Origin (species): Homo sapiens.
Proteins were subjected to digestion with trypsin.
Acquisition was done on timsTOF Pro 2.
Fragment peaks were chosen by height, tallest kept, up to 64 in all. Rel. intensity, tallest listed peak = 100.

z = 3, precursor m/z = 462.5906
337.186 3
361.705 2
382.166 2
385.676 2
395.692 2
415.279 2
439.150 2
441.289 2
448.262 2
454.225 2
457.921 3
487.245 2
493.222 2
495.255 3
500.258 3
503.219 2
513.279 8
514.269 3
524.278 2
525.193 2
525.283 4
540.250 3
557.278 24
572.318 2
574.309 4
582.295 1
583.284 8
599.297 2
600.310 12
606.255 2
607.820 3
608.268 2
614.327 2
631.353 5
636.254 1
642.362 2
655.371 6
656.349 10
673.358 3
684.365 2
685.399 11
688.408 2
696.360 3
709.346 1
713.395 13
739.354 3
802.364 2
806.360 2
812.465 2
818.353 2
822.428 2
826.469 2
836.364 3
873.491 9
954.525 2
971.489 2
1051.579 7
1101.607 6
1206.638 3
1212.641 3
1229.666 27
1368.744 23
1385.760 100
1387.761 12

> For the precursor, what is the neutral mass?
1384.750 Da; that is (m/z − 1.00728) times 3.

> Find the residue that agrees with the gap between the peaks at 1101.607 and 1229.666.
The spacing of 128.059 matches glutamine (Q), whose residue mass is 128.059.

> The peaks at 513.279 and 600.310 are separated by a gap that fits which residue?
With a residue mass of 87.032, serine (S) matches the gap of 87.031.

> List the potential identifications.
RQLDSIVGERGR
How sure: confident

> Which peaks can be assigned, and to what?
1385.76,precursor
1229.67,y11
557.28,y5-NH3
713.40,b6
600.31,b5
685.40,a6
656.35,y6-NH3
873.49,y8
513.28,b4
583.28,b5-NH3
1101.61,y10
655.37,y6-H2O
574.31,y5
500.26,y4-NH3
337.19,y6++
1212.64,y11-NH3
696.36,b6-NH3
572.32,a5
971.49,y9-NH3
812.47,b7
582.30,b5-H2O

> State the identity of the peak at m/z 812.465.
The peak at m/z 812.465 comes from b7, that is, the first 7 residues (RQLDSIV), charge 1+.